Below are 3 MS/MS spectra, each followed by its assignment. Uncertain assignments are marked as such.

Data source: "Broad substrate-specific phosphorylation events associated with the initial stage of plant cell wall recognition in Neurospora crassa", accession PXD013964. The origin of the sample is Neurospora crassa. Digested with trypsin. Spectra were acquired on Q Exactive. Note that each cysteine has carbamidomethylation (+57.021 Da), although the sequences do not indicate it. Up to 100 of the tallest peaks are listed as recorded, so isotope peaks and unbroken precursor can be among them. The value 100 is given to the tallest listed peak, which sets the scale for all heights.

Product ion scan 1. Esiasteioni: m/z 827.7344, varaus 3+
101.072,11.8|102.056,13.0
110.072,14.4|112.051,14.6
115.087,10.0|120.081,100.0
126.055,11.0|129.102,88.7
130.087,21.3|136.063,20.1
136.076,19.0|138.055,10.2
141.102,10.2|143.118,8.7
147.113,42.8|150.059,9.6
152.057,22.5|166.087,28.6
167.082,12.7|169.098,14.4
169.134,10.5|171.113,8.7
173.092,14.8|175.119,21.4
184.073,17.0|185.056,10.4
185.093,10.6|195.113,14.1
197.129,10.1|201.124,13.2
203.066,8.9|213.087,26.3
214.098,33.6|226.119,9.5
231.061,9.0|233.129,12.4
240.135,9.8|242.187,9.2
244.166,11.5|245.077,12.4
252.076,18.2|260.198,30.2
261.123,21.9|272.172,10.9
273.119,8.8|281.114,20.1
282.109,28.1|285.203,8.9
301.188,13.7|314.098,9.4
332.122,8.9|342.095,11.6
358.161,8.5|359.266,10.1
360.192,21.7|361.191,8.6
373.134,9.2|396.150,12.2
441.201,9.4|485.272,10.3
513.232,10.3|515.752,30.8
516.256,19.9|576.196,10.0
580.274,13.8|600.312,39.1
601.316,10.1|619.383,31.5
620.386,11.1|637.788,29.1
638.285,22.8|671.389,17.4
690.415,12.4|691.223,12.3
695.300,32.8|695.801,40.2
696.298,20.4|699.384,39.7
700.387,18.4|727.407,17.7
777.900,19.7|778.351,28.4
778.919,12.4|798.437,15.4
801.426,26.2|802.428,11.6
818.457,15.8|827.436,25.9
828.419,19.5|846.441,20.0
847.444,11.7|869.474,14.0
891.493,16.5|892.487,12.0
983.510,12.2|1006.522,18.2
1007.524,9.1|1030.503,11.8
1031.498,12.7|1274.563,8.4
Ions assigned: 147.113 is y1+ +K, 260.198 is y2+ +L, 359.266 is y3+ +V, 619.383 is y5+ +PY, 690.415 is y6+ +A, 891.493 is y8+ +SN, 1006.522 is y9+ +D, 242.187 is b2+ +KL, 485.272 is b4+ +QD, 798.437 is b7+ +EIA, 869.474 is b8+ +A, 983.510 is b9+ +N, 129.102 is y1-H2O+, 130.087 is y1-NH3+, 101.072 is Q immonium, 102.056 is E immonium, 136.076 is Y immonium, 620.386 is y5+ isotope, 1007.524 is y9+ isotope
Top candidate: KLQDEIAANS[Phospho]PDLDSNAPYVLK (near certain)
Error: -0.9 ppm
Species: Neurospora crassa

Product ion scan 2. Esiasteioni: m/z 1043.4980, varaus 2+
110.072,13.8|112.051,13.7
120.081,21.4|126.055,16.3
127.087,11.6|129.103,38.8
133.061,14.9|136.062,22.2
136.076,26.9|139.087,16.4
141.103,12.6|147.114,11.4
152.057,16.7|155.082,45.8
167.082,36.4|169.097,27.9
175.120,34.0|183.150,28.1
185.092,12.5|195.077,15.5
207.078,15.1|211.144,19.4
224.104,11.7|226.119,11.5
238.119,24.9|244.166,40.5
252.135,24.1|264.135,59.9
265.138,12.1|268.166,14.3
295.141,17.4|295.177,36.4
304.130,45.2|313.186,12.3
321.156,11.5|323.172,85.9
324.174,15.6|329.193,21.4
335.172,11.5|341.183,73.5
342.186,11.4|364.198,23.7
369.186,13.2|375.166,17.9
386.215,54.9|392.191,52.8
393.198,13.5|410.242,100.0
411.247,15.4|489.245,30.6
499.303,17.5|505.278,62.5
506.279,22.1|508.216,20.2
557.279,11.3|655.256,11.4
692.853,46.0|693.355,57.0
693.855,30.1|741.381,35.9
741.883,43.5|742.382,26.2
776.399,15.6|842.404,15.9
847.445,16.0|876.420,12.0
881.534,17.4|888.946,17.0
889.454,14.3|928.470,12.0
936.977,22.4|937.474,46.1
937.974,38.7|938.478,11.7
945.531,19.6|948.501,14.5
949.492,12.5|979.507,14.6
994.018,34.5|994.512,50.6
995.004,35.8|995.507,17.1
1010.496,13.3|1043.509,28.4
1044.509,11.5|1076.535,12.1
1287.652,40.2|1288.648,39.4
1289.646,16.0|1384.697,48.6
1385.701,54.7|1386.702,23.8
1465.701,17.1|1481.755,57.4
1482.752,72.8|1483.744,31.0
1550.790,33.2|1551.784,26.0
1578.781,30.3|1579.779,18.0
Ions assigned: 147.114 is y1+ +K, 244.166 is y2+ +P, 508.216 is y4+ +PS[Phospho], 842.404 is b7+, 1010.496 is b9+ +PA, 1465.701 is b14+, 1578.781 is b15+ +I, 129.103 is y1-H2O+, 313.186 is y3-H3PO4+, 410.242 is y4-H3PO4+, 329.193 is a3+, 1550.790 is a15+, 994.512 is prec-H3PO4++, 411.247 is y4-H3PO4+ isotope, 1551.784 is a15+ isotope, 1579.779 is b15+ isotope
Top candidate: RAEEQEVPAPASEAIPS[Phospho]PK (very likely)
Error: +1.7 ppm
Species: Neurospora crassa

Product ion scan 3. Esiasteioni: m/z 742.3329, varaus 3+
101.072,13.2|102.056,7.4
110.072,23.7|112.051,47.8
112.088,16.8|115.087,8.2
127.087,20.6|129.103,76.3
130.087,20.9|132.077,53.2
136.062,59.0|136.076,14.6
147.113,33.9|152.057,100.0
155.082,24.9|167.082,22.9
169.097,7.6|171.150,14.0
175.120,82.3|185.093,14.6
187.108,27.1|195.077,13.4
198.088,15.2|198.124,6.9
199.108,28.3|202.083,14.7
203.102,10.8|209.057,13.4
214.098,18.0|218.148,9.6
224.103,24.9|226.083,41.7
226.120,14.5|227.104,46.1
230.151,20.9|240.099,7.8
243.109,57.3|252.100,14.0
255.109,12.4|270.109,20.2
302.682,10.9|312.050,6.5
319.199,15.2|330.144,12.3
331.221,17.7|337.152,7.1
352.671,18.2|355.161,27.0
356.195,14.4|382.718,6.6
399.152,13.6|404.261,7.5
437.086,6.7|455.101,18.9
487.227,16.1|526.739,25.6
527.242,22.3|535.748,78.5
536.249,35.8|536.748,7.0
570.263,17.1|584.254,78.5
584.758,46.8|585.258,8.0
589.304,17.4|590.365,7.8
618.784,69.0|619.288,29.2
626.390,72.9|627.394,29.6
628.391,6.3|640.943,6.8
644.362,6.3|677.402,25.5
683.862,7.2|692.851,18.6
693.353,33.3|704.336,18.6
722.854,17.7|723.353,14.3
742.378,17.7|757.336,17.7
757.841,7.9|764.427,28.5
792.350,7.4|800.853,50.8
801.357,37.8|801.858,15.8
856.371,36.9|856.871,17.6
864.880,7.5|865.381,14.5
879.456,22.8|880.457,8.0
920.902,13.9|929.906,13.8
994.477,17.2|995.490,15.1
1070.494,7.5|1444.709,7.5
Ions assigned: 175.120 is y1+ +R, 404.261 is y3+ +TK, 590.365 is y5+ +SV, 677.402 is y6+ +S, 764.427 is y7+ +S, 382.718 is y7++, 879.456 is y8+ +D, 994.477 is y9+ +D, 243.109 is b2+ +NQ, 356.195 is b3+ +L, 226.083 is b2-NH3+, 101.072 is Q immonium, 112.088 is R-NH3 immonium, 880.457 is y8+ isotope
Top candidate: NQLTKS[Phospho]QAS[Phospho]LDDSSSVTKR (likely); or NQLT[Phospho]KSQAS[Phospho]LDDSSSVTKR (long shot); or NQLT[Phospho]KS[Phospho]QASLDDSSSVTKR (long shot)
Species: Neurospora crassa